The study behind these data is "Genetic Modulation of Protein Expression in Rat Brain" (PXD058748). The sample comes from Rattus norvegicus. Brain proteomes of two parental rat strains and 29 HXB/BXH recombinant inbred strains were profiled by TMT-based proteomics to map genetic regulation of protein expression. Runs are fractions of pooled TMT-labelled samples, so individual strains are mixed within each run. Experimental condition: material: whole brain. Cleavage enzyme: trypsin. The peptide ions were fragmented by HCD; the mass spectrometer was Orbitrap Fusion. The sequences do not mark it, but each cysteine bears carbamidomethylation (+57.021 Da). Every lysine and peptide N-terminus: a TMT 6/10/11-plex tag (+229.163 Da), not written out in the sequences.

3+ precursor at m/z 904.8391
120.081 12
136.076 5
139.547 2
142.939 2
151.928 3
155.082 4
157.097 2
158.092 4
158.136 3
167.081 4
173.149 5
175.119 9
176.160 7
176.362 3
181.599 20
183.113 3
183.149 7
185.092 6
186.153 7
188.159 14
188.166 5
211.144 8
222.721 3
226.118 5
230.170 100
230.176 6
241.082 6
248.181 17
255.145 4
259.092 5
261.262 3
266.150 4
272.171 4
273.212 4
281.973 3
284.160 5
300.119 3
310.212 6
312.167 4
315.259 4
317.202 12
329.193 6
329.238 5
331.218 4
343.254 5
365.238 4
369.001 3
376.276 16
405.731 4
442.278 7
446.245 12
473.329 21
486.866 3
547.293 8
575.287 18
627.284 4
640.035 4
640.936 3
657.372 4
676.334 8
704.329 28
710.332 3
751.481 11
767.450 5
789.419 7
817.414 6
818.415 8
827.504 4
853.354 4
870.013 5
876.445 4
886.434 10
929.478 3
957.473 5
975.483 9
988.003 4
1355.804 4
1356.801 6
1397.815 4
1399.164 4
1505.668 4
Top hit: SEEELSAPSVVSCKPLVLGPR
Confidence in the match: 99%
Elemental formula: C113[13C]8H204N28[15N]2O37S
Calculated monoisotopic mass: 2711.4933 Da
Share of listed intensity explained: 48%
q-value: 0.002
From protein: Leucine-rich repeat LGI family, member 4 (Lgi4, F7FDT1)
Location: 259-279
Order not shown by the fragments: S6-A7, P8-V11, S12-K14, P15-V17
Ions assigned:
175.119 y1
272.171 y2
329.193 y3
442.278 y4
751.481 y7
1355.804 y10
317.202 b1
446.245 b2
575.287 b3
704.329 b4
817.414 b5
975.483 b7
158.092 y1-NH3
255.145 y2-NH3
312.167 y3-NH3
886.434 b6-H2O
957.473 b7-H2O
547.293 a3
676.334 a4
789.419 a5
266.150 int(PSV-H2O)
284.160 int(PSV)
310.212 int(PLV)
230.170 cleaved tag
1356.801 y10 isotope